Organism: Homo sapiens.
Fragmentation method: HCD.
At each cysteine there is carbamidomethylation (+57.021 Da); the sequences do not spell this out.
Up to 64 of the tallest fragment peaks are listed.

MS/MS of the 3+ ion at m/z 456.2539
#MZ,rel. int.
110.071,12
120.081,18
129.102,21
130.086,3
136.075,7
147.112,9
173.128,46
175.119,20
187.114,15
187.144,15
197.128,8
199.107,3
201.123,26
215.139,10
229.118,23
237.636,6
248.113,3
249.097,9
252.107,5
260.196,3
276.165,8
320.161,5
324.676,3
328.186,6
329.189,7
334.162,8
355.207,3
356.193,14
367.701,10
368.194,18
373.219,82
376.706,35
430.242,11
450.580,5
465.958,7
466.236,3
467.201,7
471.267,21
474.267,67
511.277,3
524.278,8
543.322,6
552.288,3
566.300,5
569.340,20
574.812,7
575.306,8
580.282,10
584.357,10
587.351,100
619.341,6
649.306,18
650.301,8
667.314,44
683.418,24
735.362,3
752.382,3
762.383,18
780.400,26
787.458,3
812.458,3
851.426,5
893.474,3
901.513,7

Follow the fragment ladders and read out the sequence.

The uncharged mass of the precursor at m/z 456.2539 (3+) is 1365.740 Da.

Reading from the C-terminal end, the y series starts at water plus a proton (19.018):
y1 175.119: +156.101 = R
y2 276.165: +101.046 = T
y3 373.219: +97.054 = P
y4 474.267: +101.048 = T
y5 587.351: +113.084 = L/I
y7 787.458: +200.107 = a gap that could be L/I + S, or T + V
y8 901.513: +114.055 = N
Last y ion to whole peptide (MH+): 465.23 = a gap of unknown composition

b series, read from the N-terminus, beginning at a proton (1.007):
b2 201.123: +200.116 = a gap that could be L/I + S, or T + V
b4 466.236: +265.113 = a gap that could be H + Q
b5 580.282: +114.046 = N
b6 667.314: +87.032 = S
b7 780.400: +113.086 = L/I
b8 893.474: +113.074 = L/I

So far the sequence reads [200.116][265.113]NSLLTPTR, with masses in place of the unread parts. L = Leu or Ile.

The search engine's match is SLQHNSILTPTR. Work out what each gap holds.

200.116 = SL (calculated 200.116)
265.113 = QH (calculated 265.117)
Total: 1365.736 Da calculated, 1365.740 Da from the precursor.

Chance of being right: 0.99
Ion assignments: 587.351 (y5) | 373.219 (y3) | 474.267 (y4) | 173.128 (a2) | 667.314 (b6) | 780.400 (b7) | 201.123 (b2) | 683.418 (y6-NH3) | 569.340 (y5-H2O) | 175.119 (y1) | 649.306 (b6-H2O) | 762.383 (b7-H2O) | 187.114 (y3 2+) | 187.144 (int LT-CO) | 356.193 (y3-NH3) | 110.071 (imm(H)) | 215.139 (int LT) | 580.282 (b5) | 334.162 (b6 2+) | 575.306 (y10-NH3 2+) | 276.165 (y2) | 197.128 (int LT-H2O) | 574.812 (y10-H2O 2+) | 901.513 (y8) | 467.201 (int QHNS) | 237.636 (y4 2+) | 450.580 (prec-NH3 3+) | 252.107 (int HN) | 466.236 (b4) | 787.458 (y7) | 893.474 (b8) | 199.107 (int TP) | 355.207 (y3-H2O) | 552.288 (a5) | 511.277 (y9-NH3 2+)